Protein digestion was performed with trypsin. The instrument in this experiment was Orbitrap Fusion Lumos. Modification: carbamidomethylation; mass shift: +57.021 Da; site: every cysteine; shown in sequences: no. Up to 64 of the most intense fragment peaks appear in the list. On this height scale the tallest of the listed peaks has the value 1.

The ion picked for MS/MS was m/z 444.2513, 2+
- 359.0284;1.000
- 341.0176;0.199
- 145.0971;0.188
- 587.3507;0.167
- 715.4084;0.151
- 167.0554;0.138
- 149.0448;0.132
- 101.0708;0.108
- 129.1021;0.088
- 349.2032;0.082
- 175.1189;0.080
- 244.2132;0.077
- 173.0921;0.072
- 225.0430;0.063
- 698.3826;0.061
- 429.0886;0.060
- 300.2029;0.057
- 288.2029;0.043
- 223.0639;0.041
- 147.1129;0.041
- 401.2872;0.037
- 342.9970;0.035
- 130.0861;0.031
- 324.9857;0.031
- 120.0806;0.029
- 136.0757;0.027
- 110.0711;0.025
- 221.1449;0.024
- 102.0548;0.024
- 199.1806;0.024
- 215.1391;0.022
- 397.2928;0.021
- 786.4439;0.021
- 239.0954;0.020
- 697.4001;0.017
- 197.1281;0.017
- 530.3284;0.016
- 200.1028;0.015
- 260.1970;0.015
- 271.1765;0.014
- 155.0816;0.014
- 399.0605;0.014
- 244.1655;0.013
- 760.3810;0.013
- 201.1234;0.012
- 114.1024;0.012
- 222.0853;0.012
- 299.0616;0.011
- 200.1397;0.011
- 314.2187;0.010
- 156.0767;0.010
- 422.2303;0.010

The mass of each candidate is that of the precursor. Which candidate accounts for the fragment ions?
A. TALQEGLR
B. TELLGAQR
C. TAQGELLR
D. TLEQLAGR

C
Compare the matched b and y ions: 5 for A, 2 for B, 8 for C and 3 for D.

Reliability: 99%
Peak identities:
- Imm-Q, 101.07
- Imm-E, 102.05
- a2+, 145.10
- b2-H2O+, 155.08
- b2+, 173.09
- y1+, 175.12
- y2-NH3+, 271.18
- y2+, 288.20
- y6-H2O++, 349.20
- y3+, 401.29
- y4+, 530.33
- y5+, 587.35
- y6-H2O+, 697.40
- y6-NH3+, 698.38
- y6+, 715.41
- y7+, 786.44